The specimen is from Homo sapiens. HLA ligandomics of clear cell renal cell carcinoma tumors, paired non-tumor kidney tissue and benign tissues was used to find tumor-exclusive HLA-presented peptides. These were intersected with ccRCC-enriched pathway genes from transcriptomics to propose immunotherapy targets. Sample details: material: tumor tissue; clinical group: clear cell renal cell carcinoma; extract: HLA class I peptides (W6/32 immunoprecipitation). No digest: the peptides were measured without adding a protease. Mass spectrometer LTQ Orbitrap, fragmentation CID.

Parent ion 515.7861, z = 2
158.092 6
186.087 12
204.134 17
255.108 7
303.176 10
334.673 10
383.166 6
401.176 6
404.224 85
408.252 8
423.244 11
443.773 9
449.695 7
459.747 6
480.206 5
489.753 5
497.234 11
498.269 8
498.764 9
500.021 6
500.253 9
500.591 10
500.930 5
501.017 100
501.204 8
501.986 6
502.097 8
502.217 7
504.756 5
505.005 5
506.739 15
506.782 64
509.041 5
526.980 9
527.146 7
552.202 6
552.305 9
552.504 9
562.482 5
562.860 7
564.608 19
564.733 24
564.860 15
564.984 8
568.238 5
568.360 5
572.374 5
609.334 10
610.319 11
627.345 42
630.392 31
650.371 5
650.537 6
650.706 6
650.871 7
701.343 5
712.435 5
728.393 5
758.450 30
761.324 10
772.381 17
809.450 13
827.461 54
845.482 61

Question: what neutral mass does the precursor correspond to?
Using (m/z − 1.00728) × 2, the mass is 1029.558 Da.

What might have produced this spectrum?
NASQLITQR (99%)

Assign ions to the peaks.
- 158.092: a(2)
- 186.087: b(2)
- 255.108: b(3)-H2O
- 303.176: y(2)
- 383.166: b(4)-H2O
- 401.176: b(4)
- 404.224: y(3)
- 423.244: y(7)^2+
- 497.234: b(5)-NH3
- 506.782: parent-H2O^2+
- 609.334: b(6)-H2O
- 610.319: b(6)-NH3
- 627.345: b(6)
- 630.392: y(5)
- 728.393: b(7)
- 758.450: y(6)
- 845.482: y(7)